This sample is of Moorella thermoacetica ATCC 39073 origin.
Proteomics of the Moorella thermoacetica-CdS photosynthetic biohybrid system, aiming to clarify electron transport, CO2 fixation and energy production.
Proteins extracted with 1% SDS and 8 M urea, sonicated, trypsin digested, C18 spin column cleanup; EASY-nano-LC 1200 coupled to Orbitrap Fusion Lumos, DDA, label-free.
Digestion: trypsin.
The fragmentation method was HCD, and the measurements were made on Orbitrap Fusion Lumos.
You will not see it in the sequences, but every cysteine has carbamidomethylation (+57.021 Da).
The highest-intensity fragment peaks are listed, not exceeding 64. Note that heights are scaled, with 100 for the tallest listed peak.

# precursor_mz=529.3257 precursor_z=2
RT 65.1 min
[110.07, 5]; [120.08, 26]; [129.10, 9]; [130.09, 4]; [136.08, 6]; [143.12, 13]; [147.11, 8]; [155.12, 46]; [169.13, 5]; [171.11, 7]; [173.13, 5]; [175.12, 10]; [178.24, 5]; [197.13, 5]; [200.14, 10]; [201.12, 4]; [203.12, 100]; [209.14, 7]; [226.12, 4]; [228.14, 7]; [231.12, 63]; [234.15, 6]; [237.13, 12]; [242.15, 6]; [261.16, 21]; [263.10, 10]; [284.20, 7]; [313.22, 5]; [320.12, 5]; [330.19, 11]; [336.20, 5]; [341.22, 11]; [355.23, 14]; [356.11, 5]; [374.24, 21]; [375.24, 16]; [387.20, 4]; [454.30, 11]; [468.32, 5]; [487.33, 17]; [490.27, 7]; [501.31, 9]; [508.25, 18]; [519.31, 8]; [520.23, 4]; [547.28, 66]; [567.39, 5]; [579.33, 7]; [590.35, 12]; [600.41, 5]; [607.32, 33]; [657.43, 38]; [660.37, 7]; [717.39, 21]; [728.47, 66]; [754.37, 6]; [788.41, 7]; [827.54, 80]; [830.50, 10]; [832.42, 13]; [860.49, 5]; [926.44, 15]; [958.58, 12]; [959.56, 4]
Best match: VMVAGIIINK, probability 0.50; VMVAGLIINK, probability 0.50
I/L variants: identical fragment masses.
Measured neutral mass: 1056.637 Da
Fragment assignments (first sequence):
y1 +K	147.11
y2 +N	261.16
y3 +I	374.24
y4 +I	487.33
y5 +I	600.41
y6 +G	657.43
y7 +A	728.47
y8 +V	827.54
y9 +M	958.58
b2 +VM	231.12
b3 +V	330.19
y1-H2O	129.10
y1-NH3	130.09
a2	203.12
int VA-CO	143.12
int VA	171.11
int IN-CO	200.14
int IN	228.14
int AGI	242.15
int GII	284.20
int IIN	341.22
int AGII	355.23
int IIIN	454.30